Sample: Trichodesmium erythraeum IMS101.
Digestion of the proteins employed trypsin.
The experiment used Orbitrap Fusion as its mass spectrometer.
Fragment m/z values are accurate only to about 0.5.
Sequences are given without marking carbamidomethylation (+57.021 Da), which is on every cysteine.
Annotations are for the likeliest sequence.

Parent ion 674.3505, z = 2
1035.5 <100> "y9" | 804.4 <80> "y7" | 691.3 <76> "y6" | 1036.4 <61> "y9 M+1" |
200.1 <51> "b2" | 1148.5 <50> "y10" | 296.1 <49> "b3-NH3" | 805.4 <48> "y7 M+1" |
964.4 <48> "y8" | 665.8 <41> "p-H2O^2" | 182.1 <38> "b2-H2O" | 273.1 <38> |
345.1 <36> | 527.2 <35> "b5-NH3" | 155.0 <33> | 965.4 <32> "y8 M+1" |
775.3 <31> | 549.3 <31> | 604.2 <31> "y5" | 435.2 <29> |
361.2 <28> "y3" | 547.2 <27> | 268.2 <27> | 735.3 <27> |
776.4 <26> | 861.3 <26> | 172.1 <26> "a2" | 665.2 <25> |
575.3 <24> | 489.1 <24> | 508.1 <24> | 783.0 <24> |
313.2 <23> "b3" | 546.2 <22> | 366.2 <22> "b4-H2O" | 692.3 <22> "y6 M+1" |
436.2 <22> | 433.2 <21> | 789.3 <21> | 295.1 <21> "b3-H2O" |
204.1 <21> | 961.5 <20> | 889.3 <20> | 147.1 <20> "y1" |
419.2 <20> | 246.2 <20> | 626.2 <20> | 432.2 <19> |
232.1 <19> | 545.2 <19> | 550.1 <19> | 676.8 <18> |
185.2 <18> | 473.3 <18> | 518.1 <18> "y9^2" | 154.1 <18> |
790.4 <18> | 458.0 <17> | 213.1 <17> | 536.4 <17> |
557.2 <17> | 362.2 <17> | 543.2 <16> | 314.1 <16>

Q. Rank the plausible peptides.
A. QAIACLSDQTLK [0.99]